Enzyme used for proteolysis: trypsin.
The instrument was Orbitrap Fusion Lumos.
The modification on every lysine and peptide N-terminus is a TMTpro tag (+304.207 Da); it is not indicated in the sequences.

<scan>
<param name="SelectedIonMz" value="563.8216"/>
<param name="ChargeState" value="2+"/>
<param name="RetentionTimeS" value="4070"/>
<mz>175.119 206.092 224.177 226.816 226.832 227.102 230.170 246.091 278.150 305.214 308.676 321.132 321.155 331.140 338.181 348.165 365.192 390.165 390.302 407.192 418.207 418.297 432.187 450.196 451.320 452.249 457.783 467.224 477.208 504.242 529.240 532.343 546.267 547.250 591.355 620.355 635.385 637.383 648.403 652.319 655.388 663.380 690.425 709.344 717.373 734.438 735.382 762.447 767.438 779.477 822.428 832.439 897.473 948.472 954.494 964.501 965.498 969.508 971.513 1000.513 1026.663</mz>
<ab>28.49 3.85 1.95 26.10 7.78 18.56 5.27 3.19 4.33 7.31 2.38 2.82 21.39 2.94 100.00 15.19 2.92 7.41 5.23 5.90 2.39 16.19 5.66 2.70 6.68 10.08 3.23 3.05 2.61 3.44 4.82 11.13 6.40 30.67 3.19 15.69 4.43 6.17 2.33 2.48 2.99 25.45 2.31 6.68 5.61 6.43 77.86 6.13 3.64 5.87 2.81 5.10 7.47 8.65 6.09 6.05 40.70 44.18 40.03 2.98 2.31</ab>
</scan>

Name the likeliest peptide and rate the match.
LGGMVW(+3.99)R [90%]

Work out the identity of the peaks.
y1 +R = 175.119; y2 +W(+3.99) = 365.192; y5 +GMV = 652.319; y6 +G = 709.344; b1 +L = 418.297; b3 +GG = 532.343; b4 +M = 663.380; b5 +V = 762.447; y2-NH3 = 348.165; a1 = 390.302; a4 = 635.385; intact tag = 305.214

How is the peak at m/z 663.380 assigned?
m/z 663.380 is due to b4, that is, the first 4 residues (LGGM), charge 1+.

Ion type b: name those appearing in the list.
b1, b3, b4 and b5.

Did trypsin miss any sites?
No missed sites.